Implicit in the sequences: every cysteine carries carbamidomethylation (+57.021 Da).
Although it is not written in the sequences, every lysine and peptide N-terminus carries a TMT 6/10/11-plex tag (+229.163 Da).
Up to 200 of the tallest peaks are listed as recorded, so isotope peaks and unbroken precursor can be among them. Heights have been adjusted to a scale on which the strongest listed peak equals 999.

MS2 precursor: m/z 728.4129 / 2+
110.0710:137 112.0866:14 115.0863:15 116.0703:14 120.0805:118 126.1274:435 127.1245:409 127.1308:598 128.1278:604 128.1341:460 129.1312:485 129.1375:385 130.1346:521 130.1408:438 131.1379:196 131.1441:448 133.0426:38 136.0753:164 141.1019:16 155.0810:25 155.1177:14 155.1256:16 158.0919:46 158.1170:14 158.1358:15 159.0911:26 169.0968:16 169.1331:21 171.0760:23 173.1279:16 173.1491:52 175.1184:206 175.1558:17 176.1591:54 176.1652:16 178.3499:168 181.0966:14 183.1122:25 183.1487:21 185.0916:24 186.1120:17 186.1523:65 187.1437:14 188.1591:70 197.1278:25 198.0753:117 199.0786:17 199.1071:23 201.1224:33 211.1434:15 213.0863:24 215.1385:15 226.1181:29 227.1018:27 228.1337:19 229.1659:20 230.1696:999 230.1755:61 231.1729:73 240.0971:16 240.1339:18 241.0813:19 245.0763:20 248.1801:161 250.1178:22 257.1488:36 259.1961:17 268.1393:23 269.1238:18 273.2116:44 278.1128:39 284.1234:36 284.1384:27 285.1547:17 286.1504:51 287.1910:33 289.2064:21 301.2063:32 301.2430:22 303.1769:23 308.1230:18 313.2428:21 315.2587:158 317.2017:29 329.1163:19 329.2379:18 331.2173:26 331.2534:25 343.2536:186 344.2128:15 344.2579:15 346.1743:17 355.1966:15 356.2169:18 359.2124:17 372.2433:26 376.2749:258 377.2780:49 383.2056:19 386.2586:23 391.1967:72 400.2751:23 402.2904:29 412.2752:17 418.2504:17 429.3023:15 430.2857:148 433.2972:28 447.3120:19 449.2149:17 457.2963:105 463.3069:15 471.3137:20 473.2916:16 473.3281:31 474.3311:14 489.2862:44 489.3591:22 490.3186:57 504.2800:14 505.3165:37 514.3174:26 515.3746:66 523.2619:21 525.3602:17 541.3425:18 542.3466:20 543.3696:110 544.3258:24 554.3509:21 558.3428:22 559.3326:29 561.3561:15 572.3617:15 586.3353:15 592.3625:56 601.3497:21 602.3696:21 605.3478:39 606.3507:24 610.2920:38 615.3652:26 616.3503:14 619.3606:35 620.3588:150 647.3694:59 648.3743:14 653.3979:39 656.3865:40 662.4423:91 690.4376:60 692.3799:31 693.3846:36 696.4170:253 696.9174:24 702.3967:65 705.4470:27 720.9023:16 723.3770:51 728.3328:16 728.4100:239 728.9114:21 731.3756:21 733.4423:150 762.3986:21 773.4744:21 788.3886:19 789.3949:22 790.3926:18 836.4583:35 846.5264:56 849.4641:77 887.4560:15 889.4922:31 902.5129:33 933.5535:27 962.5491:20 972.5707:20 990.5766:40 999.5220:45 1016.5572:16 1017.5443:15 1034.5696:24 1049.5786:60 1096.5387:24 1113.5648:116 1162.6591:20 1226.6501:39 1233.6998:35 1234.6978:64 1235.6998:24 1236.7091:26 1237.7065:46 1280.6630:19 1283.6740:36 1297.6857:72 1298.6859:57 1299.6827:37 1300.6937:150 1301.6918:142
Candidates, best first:
- INYLISGYQR, very strong
Mods: only the fixed ones; Calculated monoisotopic mass: 1454.8085 Da; Precursor error: +1.9 ppm; Intensity explained: 59%; Species: Mus musculus; Observed mass: 1454.811 Da; Cleavage: one end was not made by the enzyme; Residues whose order the peaks leave open: none
Identified fragments: {"112.0866": "imm(R-NH3)", "126.1274": "reporter ion", "127.1245": "reporter ion", "127.1308": "reporter ion", "128.1278": "reporter ion", "128.1341": "reporter ion", "129.1312": "reporter ion", "129.1375": "reporter ion", "130.1346": "reporter ion", "130.1408": "reporter ion", "131.1379": "reporter ion", "131.1441": "reporter ion", "136.0753": "imm(Y)", "158.0919": "y1-NH3", "175.1184": "y1", "230.1696": "intact tag", "231.1729": "intact tag isotope", "286.1504": "y2-NH3", "303.1769": "y2", "308.1230": "int SGY", "315.2587": "a1", "343.2536": "b1", "344.2579": "b1 isotope", "391.1967": "int NYL", "429.3023": "a2", "449.2149": "y3-NH3", "457.2963": "b2", "504.2800": "int NYLI", "523.2619": "y4", "592.3625": "a3", "610.2920": "y5", "620.3588": "b3", "705.4470": "a4", "723.3770": "y6", "728.4100": "prec++", "728.9114": "prec++ isotope", "733.4423": "b4", "836.4583": "y7", "846.5264": "b5", "933.5535": "b6", "972.5707": "b7-H2O", "990.5766": "b7", "999.5220": "y8", "1096.5387": "y9-NH3", "1113.5648": "y9"}

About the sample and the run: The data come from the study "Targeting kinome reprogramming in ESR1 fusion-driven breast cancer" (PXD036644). The study's record names Homo sapiens and Mus musculus. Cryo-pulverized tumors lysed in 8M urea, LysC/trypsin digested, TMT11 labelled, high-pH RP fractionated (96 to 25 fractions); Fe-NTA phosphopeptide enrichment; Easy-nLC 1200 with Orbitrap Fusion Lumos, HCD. Recorded for this sample: material: patient-derived xenograft tumor; clinical group: ER-positive breast cancer; fraction: 04. Protease: trypsin. Tandem mass spectra were obtained by HCD.